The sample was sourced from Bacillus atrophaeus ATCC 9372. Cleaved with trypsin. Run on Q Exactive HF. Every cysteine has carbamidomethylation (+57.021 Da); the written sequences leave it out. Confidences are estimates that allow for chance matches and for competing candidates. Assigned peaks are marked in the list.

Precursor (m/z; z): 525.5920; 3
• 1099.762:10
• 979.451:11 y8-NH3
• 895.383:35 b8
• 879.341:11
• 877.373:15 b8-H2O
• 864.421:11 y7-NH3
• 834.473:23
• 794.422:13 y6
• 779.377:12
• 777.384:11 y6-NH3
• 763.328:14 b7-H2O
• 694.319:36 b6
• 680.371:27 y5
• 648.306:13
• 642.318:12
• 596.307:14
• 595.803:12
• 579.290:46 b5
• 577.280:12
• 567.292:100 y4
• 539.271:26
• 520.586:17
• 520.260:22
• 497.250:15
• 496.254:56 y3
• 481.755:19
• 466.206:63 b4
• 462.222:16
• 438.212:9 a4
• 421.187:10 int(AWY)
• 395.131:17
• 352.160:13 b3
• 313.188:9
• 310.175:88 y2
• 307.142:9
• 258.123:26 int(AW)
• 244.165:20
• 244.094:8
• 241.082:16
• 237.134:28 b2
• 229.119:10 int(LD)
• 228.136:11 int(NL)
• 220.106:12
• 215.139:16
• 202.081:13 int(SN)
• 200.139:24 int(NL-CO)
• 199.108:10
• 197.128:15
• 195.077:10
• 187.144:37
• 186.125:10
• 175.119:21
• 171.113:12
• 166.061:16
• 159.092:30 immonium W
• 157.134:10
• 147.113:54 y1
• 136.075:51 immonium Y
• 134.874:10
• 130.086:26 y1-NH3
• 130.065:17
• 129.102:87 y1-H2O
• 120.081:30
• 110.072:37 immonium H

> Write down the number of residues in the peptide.
It contains 13 residues.

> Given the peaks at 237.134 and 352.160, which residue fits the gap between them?
The two peaks differ by 115.026; this matches aspartate (D), residue mass 115.027.

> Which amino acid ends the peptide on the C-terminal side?
K, that is, lysine.

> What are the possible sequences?
VHDNLDSNIAWYK (99%)